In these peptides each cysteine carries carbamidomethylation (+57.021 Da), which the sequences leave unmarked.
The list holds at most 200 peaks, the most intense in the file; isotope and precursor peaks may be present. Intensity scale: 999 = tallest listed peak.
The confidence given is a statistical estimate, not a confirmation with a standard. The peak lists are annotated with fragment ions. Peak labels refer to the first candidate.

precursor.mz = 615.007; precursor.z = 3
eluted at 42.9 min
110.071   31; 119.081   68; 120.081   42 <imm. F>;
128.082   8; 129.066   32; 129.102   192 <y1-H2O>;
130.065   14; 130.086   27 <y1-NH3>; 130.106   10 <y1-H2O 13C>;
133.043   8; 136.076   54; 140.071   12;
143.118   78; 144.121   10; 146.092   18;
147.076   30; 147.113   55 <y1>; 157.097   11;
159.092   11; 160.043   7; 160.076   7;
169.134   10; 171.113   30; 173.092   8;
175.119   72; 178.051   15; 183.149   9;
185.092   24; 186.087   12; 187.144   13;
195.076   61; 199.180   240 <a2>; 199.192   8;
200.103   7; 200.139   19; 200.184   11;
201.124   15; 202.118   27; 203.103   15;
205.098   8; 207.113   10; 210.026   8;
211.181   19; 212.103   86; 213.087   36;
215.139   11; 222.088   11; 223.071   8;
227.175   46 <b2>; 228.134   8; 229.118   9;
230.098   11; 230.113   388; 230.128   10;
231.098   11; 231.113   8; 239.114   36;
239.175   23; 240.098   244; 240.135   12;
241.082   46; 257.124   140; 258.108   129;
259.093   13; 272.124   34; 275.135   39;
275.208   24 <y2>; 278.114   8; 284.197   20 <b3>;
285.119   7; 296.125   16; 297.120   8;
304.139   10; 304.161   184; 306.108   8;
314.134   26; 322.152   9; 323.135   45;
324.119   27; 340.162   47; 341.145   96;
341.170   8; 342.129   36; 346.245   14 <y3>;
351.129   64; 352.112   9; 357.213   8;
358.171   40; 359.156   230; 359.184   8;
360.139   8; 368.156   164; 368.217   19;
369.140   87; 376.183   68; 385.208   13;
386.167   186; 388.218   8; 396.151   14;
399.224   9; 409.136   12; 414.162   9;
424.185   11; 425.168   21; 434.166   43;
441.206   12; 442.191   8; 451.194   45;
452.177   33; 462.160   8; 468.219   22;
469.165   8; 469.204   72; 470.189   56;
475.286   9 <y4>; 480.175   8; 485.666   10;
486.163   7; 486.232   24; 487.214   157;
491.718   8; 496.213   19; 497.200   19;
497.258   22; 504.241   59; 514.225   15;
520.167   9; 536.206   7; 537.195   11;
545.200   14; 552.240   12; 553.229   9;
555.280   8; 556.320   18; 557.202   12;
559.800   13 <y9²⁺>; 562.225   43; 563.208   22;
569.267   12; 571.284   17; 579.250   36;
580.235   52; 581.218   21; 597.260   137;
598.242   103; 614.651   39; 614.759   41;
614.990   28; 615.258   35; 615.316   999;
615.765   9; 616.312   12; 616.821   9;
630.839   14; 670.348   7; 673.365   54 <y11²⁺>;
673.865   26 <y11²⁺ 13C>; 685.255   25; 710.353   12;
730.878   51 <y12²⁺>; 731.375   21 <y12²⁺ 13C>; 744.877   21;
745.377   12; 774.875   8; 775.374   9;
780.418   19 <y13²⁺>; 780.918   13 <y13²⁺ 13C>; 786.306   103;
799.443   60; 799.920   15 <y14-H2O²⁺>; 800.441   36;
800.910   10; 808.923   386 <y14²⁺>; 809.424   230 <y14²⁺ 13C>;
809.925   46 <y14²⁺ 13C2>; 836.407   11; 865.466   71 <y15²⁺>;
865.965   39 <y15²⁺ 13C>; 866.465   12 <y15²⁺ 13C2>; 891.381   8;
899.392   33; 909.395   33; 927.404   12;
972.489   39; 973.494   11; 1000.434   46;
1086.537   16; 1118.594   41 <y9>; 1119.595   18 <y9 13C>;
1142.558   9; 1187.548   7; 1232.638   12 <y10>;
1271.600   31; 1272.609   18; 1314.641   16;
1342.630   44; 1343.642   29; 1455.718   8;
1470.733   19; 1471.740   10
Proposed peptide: IIGVDLNPNRFEEAKK
Reliability: confident
PTMs: none; Formula: C82H135N23O25; Theoretical neutral mass: 1841.9999 Da; Bonds covered: 11 of 15; Precursor neutral mass: 1841.999 Da; Order taken from the database: P8-E12

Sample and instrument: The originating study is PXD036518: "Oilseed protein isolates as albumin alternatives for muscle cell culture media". Conditions of this sample: organism: Brassica napus; material: rapeseed protein isolate; extract: alkaline extraction, acid precipitation, soluble at pH 7.2, ultrafiltration 3 kDa. The digesting enzyme was trypsin. Setup: Orbitrap Exploris 480, HCD.